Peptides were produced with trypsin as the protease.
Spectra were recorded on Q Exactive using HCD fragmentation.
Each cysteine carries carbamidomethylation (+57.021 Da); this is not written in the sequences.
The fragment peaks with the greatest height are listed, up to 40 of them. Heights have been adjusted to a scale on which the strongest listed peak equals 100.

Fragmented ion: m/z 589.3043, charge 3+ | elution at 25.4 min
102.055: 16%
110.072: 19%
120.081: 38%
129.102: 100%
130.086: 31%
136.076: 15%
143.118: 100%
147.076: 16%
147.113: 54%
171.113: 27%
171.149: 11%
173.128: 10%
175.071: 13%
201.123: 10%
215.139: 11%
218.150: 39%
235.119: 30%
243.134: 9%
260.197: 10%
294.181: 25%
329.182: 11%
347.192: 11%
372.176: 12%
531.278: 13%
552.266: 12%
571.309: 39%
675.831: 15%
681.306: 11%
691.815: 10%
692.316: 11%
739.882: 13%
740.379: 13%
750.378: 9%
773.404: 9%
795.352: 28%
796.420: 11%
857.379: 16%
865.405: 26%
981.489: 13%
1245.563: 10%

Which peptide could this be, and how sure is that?
SSLKDLEKDDNNFLK
ID confidence: 99%

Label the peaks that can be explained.
147.113 -> y1 +K | 260.197 -> y2 +L | 750.378 -> y6 | 865.405 -> y7 +D | 675.831 -> y11^2 | 739.882 -> y12^2 +K | 796.420 -> y13^2 +L | 175.071 -> b2 +SS | 531.278 -> b5 +LKD | 773.404 -> b7 +LE | 129.102 -> y1-H2O | 130.086 -> y1-NH3 | 147.076 -> a2 | 102.055 -> imm(E) | 120.081 -> imm(F) | 740.379 -> y12^2+i

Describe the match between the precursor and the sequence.
Referenced to the computed m/z of 589.3037, the error is +0.9 ppm.

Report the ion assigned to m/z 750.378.
You are looking at y6 at m/z 750.378, which corresponds to the last 6 residues (DNNFLK), charge 1+.